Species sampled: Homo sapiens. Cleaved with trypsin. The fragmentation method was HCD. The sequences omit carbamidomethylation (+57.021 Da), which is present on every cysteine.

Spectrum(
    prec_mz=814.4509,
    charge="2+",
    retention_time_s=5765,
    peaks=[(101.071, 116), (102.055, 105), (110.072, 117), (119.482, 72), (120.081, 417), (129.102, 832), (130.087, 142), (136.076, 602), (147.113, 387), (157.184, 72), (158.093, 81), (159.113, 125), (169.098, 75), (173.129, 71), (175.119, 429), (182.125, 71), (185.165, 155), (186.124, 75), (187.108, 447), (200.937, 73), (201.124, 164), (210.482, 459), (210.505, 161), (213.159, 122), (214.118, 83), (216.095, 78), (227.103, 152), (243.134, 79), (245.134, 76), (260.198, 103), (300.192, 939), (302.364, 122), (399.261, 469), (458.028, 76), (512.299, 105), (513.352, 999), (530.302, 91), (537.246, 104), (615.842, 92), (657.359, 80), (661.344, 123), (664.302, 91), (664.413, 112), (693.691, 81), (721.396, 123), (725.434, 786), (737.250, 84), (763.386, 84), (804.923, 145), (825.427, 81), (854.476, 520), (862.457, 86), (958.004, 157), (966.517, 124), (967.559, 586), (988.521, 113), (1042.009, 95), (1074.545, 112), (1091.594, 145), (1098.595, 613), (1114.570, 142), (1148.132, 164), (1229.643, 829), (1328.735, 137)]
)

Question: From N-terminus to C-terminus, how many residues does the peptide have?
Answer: Peptide length = 14 residues.

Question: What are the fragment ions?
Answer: 175.119: y(1) | 513.352: y(4) | 725.434: y(6) | 854.476: y(7) | 967.559: y(8) | 1098.595: y(9) | 1229.643: y(10) | 721.396: y(12)++ | 187.108: b(2) | 300.192: b(3) | 399.261: b(4) | 530.302: b(5) | 661.344: b(6) | 158.093: y(1)-NH3 | 169.098: b(2)-H2O | 159.113: a(2) | 185.165: internal VL-CO | 213.159: internal VL | 227.103: internal EP | 243.134: internal LE | 245.134: internal ML | 102.055: immonium E

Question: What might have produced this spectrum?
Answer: SVLVMMLEPDPKLR - almost certain, 99%